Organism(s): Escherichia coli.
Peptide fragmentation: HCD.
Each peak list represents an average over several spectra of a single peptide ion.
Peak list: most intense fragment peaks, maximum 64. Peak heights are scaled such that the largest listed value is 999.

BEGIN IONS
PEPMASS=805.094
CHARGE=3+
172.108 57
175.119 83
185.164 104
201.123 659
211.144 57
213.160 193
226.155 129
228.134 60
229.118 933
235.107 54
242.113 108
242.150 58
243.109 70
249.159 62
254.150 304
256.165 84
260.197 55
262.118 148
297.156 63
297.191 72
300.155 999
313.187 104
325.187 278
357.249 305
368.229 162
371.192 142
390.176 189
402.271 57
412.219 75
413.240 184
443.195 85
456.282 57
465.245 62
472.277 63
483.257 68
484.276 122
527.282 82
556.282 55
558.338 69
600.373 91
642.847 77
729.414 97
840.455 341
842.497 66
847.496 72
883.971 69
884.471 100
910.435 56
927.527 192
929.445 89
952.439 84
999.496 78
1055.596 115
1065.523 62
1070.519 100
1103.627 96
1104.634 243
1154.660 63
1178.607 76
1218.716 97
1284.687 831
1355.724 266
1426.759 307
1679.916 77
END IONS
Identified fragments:
- 260.197: y2+ +LK
- 357.249: y3+ +P
- 472.277: y4+ +D
- 600.373: y5+ +K
- 729.414: y6+ +E
- 842.497: y7+ +I
- 1284.687: y11+
- 642.847: y11++
- 1355.724: y12+ +A
- 1426.759: y13+ +A
- 1679.916: y16+ +PGV
- 840.455: y16++
- 883.971: y17++ +S
- 229.118: b2+ +DL
- 300.155: b3+ +A
- 413.240: b4+ +L
- 484.276: b5+ +A
- 201.123: a2+
- 456.282: a5+
- 211.144: int PL
- 228.134: int GVA
- 235.107: int AY
- 242.113: int SPG
- 242.150: int VAA
- 254.150: int PGV
- 256.165: int ALA
- 325.187: int PGVA
- 443.195: int PCLE
- 556.282: int PCLEI
- 884.471: y17++ iso1
Top hit: DLALAYSPGVAAPCLEIEKDPLK - near certain, 99%
Matched intensity: 67%; Bond coverage: 15 of 22; Order not fixed by the main ion series: D1-L2, P8-V10, P13-E16, L22-K23